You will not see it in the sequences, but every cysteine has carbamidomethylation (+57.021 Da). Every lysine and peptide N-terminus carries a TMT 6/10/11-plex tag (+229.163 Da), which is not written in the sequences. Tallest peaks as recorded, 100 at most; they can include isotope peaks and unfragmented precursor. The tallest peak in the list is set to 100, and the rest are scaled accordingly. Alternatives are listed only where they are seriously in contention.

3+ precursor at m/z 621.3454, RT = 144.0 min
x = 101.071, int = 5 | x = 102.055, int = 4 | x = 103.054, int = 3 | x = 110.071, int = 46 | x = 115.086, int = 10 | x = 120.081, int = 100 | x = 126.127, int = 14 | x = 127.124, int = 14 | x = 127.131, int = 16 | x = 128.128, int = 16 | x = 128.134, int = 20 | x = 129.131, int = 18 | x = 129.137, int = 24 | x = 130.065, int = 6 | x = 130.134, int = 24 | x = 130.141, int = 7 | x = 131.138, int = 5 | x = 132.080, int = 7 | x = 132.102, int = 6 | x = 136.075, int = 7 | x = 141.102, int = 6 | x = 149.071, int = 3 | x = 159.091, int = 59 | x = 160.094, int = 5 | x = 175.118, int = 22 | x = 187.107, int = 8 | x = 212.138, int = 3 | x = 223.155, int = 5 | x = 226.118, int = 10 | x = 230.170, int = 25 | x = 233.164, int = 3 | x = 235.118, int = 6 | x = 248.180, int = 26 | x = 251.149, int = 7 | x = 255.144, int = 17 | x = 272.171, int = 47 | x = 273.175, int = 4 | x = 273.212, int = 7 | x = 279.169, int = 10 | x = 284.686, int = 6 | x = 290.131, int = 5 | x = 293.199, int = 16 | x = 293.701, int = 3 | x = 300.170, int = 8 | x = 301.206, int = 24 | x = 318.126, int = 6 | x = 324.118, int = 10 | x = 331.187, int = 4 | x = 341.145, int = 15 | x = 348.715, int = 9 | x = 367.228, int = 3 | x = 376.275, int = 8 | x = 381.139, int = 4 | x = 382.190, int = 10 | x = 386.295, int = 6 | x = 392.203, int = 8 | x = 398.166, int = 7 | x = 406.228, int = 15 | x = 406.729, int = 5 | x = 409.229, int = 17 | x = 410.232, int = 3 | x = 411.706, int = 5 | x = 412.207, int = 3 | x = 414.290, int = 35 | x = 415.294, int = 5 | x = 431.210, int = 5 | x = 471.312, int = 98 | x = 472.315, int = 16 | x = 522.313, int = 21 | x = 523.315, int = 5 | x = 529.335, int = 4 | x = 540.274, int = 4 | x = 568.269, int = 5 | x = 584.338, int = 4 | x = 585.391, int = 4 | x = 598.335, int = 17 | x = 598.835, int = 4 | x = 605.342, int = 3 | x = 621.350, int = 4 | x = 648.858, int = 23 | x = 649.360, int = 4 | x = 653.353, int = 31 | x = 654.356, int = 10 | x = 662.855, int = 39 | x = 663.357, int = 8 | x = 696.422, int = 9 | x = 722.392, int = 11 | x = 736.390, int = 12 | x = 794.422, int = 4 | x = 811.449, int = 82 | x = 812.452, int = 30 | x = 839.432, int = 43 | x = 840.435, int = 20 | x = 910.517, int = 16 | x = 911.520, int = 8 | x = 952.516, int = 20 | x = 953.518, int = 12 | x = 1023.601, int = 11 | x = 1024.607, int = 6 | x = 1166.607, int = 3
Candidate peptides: {"ALGPQDVLWMLHPR": "99%"}
Modified residues: only the fixed ones
Elemental formula: C83[13C]4H137N22[15N]O20S
Theoretical neutral mass: 1861.0235 Da
Error: -4.9 ppm
Share of listed intensity explained: 71%
Backbone bonds with an ion: 12 of 13
Observed mass: 1861.014 Da
Order not fixed by the main ion series: P4-Q5
Interpreted peaks: {"101.071": "imm(Q)", "110.071": "imm(H)", "126.127": "reporter", "127.124": "reporter", "127.131": "reporter", "128.128": "reporter", "128.134": "reporter", "129.131": "reporter", "129.137": "reporter", "130.134": "reporter", "130.141": "reporter", "131.138": "reporter", "159.091": "imm(W)", "160.094": "imm(W) iso1", "175.118": "y1", "223.155": "LH-28 internal", "226.118": "PQ internal", "230.170": "whole tag", "235.118": "HP internal", "251.149": "LH internal", "255.144": "y2-17", "272.171": "y2", "273.175": "y2 iso1", "273.212": "a1", "290.131": "WM-28 internal", "300.170": "LW internal", "301.206": "b1", "318.126": "WM internal", "341.145": "PQD internal", "382.190": "MLH internal", "386.295": "a2", "392.203": "y3-17", "398.166": "GPQD internal", "409.229": "y3", "410.232": "y3 iso1", "411.706": "y6-17^2", "412.207": "y6-17^2 iso1", "414.290": "b2", "415.294": "b2 iso1", "431.210": "LWM internal", "471.312": "b3", "472.315": "b3 iso1", "522.313": "y4", "523.315": "y4 iso1", "568.269": "WMLH internal", "621.350": "precursor^3", "653.353": "y5", "654.356": "y5 iso1", "696.422": "b5", "794.422": "b6-17", "811.449": "b6", "812.452": "b6 iso1", "839.432": "y6", "840.435": "y6 iso1", "910.517": "b7", "911.520": "b7 iso1", "952.516": "y7", "953.518": "y7 iso1", "1023.601": "b8", "1024.607": "b8 iso1", "1166.607": "y9"}

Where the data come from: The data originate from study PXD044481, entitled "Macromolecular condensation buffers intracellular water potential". The material is from Mus musculus. Sample conditions: material: primary lung fibroblasts; tmt channels: control, hypoosmotic, hyperosmotic, low temperature, high temperature (duplicates) mixed in one run. Enzyme: trypsin. Fragmentation by HCD; spectra measured on Q Exactive.